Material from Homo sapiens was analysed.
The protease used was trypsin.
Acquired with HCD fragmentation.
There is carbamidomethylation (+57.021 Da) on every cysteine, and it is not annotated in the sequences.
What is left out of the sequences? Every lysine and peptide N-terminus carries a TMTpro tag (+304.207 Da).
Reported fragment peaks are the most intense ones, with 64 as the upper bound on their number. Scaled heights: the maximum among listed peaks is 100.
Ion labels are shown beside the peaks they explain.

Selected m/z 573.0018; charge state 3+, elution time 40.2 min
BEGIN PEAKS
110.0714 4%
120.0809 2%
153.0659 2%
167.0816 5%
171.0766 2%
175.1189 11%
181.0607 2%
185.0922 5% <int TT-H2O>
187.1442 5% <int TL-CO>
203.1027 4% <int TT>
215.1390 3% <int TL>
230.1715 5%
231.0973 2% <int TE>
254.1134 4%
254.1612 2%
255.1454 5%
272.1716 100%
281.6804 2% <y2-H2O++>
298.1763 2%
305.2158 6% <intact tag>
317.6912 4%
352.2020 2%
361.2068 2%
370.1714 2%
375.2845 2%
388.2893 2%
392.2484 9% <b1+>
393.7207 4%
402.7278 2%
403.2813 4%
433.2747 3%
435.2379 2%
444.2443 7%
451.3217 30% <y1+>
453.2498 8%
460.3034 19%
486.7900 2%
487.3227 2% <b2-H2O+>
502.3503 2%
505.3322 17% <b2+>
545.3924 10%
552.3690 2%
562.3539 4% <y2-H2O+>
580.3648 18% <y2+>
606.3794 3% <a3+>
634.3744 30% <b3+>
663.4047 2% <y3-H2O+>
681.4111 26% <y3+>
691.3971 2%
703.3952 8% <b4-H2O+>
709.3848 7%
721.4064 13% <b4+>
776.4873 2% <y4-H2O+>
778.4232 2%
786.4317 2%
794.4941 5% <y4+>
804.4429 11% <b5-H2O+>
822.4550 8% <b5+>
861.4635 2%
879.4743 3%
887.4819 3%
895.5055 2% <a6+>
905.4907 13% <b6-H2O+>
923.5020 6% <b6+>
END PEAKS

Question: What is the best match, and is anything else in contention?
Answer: SLESTTLTEK
Posterior probability: 99%

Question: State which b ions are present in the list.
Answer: b1, b2, b3, b4, b5 and b6.

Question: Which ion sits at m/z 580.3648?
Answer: You are looking at y2+ at m/z 580.3648, which corresponds to the last 2 residues (EK), charge 1+.